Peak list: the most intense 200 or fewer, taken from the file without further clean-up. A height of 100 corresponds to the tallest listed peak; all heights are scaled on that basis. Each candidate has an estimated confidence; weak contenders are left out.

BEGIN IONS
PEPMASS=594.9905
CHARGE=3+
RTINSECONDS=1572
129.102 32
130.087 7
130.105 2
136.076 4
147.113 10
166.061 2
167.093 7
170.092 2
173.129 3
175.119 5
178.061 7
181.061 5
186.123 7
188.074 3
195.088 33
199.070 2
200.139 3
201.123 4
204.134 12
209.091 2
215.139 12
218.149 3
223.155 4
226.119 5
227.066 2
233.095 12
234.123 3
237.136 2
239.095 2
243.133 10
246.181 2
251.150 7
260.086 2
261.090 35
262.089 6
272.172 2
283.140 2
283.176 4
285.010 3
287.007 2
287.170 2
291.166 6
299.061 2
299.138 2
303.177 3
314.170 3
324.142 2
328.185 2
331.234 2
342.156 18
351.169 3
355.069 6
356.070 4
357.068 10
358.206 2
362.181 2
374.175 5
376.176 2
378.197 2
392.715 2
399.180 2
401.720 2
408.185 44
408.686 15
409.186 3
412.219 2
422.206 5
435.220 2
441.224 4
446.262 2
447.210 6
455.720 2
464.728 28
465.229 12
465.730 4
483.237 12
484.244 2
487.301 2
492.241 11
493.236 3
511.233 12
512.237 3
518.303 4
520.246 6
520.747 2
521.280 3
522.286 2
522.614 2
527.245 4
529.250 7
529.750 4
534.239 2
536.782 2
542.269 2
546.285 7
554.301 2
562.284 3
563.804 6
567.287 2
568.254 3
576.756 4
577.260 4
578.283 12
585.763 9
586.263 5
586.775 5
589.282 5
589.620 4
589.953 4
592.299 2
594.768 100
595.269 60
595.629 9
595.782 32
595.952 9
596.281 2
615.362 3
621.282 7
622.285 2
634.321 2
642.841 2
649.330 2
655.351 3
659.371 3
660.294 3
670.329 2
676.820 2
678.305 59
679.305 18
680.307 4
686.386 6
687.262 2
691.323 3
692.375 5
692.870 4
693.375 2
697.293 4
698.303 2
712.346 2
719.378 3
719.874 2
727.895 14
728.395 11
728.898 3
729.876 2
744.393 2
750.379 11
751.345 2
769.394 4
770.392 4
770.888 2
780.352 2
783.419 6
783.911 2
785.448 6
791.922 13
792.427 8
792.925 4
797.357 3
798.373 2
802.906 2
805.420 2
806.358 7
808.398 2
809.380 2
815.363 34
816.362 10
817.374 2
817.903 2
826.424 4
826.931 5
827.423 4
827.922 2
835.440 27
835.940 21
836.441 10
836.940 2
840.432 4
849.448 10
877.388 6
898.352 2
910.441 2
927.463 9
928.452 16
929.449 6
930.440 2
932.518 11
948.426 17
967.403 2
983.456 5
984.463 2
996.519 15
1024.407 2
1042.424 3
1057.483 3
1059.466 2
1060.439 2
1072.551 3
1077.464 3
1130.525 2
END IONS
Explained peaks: 175.119: y1 +R, 487.301: y4 +QLA, 615.362: y5 +Q, 744.393: y6 +E, 642.841: y10++, 692.375: y11++ +V, 727.895: y12++ +A, 791.922: y13++ +Q, 835.440: y14++ +S, 201.123: b2 +IS, 719.378: y12-NH3++, 826.931: y14-NH3++, 173.129: a2, 692.870: y11++ iso1, 693.375: y11++ iso2, 719.874: y12-NH3++ iso1, 728.395: y12++ iso1, 728.898: y12++ iso2, 792.427: y13++ iso1, 792.925: y13++ iso2, 835.940: y14++ iso1, 836.441: y14++ iso2, 836.940: y14++ iso3
Rank 1: ISQAVRQQQEQQLAR
Assignment confidence: strong
Elemental formula: C73H127N27O25
Theoretical neutral mass: 1781.9496 Da
Intensity explained: 11%
From protein: Trinucleotide repeat-containing gene 6B protein (Tnrc6b, Q8BKI2)
Position in protein: 1275-1289
Species: Mus musculus
Measured neutral mass: 1781.950 Da
Order not fixed by the main ion series: R6-Q9, Q12-A14
Probable co-eluting peptide: GHFVTQVAM[Oxidation]GK [z=2] - 147.113: y1, 195.088: b2, 204.134: y2, 342.156: b3, 351.169: y3, 422.206: y4, 441.224: b4, 542.269: b5, 649.330: y6, 670.329: b6, 750.379: y7, 769.394: b7, 840.432: b8, 849.448: y8, 996.519: y9

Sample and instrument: Biological source: Mus musculus. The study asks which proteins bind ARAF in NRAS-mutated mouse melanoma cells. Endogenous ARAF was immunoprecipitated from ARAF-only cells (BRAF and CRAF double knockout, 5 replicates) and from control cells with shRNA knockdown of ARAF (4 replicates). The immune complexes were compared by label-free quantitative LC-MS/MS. Experimental condition: strain: NRAS-mutated mouse melanoma cells; material: cultured melanoma cells; medium: HAM F-12 with 10% fetal bovine serum; extract: anti-ARAF immunoprecipitation, on-bead tryptic digest. The sample was digested using trypsin. MS2 spectra: HCD, acquired on Q Exactive HF-X.